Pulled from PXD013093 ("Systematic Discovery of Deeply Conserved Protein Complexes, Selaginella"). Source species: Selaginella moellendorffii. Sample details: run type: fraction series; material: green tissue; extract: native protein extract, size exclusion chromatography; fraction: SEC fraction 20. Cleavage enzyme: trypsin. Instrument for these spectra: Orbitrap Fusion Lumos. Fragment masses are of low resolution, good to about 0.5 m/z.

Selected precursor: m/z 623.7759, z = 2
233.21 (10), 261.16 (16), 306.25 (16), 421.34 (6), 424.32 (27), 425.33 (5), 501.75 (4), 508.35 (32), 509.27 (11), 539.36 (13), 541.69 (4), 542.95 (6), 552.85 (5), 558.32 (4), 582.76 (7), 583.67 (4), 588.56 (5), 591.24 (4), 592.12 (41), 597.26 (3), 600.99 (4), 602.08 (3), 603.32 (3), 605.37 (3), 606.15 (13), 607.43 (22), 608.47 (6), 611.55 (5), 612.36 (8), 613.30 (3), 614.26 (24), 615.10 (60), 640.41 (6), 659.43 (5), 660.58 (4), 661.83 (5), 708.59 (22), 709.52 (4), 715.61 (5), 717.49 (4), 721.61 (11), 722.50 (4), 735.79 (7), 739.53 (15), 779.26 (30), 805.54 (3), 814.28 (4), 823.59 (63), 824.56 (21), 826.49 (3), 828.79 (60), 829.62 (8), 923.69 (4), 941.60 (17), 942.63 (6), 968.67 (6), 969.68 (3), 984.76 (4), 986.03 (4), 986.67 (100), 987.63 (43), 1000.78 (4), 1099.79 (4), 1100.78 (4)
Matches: {"M[Oxidation]LYDTVSDMR": 0.99}
Matched intensity: 65%
Bonds covered: 8 of 9
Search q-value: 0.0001
Source protein: 3-beta hydroxysteroid dehydrogenase/isomerase domain-containing protein (SELMODRAFT_227661, D8R4V2)
Protein's organism: Selaginella moellendorffii
Stretches of unproven order: M9-R10
Explained peaks: y(2) at 306.25; y(3) at 421.34; y(4) at 508.35; y(5) at 607.43; y(6) at 708.59; y(7) at 823.59; y(8) at 986.67; y(9) at 1099.79; b(2) at 261.16; b(3) at 424.32; b(4) at 539.36; b(5) at 640.41; b(6) at 739.53; b(7) at 826.49; b(8) at 941.60; y(7)-H2O at 805.54; y(8)-H2O at 968.67; b(6)-H2O at 721.61; a(2) at 233.21; a(5) at 612.36; parent-H2O^2+ at 615.10; b(3) isotope at 425.33; y(4) isotope at 509.27; y(5) isotope at 608.47; y(6) isotope at 709.52; b(6)-H2O isotope at 722.50; y(7) isotope at 824.56; b(8) isotope at 942.63; y(8) isotope at 987.63